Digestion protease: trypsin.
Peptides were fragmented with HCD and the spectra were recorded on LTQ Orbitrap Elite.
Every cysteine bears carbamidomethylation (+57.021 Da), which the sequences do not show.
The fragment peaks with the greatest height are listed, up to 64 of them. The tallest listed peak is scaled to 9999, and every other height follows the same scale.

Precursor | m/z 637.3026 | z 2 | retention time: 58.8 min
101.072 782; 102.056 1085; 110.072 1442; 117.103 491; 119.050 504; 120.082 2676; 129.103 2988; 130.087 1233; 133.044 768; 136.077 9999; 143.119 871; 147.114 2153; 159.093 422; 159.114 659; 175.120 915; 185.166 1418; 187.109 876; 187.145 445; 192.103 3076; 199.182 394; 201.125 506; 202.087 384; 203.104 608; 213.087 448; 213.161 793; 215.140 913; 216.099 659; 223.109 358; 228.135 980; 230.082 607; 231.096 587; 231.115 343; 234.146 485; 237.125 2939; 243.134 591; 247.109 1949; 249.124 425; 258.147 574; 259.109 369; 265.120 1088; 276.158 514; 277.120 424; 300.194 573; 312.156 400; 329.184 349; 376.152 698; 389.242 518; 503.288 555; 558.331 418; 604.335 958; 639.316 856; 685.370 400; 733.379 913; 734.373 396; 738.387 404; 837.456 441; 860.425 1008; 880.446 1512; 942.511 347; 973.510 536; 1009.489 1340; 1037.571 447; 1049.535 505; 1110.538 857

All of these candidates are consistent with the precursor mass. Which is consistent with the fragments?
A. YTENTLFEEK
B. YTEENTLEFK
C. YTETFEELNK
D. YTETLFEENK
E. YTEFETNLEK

Candidate E. Number of matched b and y ions: 6 for A, 5 for B, 6 for C, 5 for D and 10 for E.

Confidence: confident
Interpreted peaks: 147.11 = y(1) | 276.16 = y(2) | 389.24 = y(3) | 503.29 = y(4) | 604.34 = y(5) | 733.38 = y(6) | 880.45 = y(7) | 1009.49 = y(8) | 1110.54 = y(9) | 265.12 = b(2) | 129.10 = y(1)-H2O | 130.09 = y(1)-NH3 | 258.15 = y(2)-H2O | 247.11 = b(2)-H2O | 376.15 = b(3)-H2O | 237.13 = a(2) | 215.14 = internal LE-CO | 216.10 = internal TN | 228.14 = internal NL | 243.13 = internal LE | 249.12 = internal EF-CO | 259.11 = internal EF-H2O | 277.12 = internal EF | 329.18 = internal TNL | 102.06 = immonium E | 120.08 = immonium F | 136.08 = immonium Y